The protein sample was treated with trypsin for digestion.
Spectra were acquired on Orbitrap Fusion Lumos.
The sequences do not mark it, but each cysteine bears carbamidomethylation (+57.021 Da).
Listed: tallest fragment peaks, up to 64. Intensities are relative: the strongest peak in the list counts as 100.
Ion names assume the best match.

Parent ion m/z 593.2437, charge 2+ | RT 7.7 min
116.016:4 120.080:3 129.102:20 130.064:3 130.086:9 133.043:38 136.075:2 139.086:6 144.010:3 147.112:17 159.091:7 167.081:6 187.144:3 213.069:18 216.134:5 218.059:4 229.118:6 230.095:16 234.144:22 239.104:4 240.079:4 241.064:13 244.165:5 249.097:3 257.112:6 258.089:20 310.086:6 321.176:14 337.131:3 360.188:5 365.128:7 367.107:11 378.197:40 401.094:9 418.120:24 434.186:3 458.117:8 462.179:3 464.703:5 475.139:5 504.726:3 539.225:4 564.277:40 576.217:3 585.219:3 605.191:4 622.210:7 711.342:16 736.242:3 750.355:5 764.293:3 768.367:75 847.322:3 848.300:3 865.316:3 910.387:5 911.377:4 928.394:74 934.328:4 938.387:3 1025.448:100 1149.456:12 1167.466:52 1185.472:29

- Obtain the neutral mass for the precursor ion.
  With 1.00728 as the proton mass, (m/z − 1.00728) × 2 = 1184.473 Da.

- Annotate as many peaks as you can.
  120.080 Imm-F | 129.102 y1-18 | 130.086 y1-17 | 133.043 a1 | 147.112 y1 | 159.091 Imm-W | 216.134 y2-18 | 218.059 internal CG | 230.095 a2 | 234.144 y2 | 240.079 b2-18 | 258.089 b2 | 321.176 y3 | 360.188 y4-18 | 365.128 internal CGF | 378.197 y4 | 418.120 b3 | 462.179 internal PCGF | 464.703 y8^2 | 475.139 b4 | 564.277 y5 | 622.210 b5 | 711.342 y6 | 750.355 y7-18 | 768.367 y7 | 865.316 b7 | 910.387 y8-18 | 911.377 y8-17 | 928.394 y8 | 934.328 b8-18 | 1025.448 y9 | 1185.472 parent

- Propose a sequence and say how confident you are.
    CPCGFWGSSK, confident

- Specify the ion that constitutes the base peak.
  mz=1025.448; ion=y9; description=the last 9 residues (PCGFWGSSK), charge 1+

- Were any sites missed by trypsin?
  No missed cleavages.

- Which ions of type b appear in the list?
  b2, b3, b4, b5 and b7.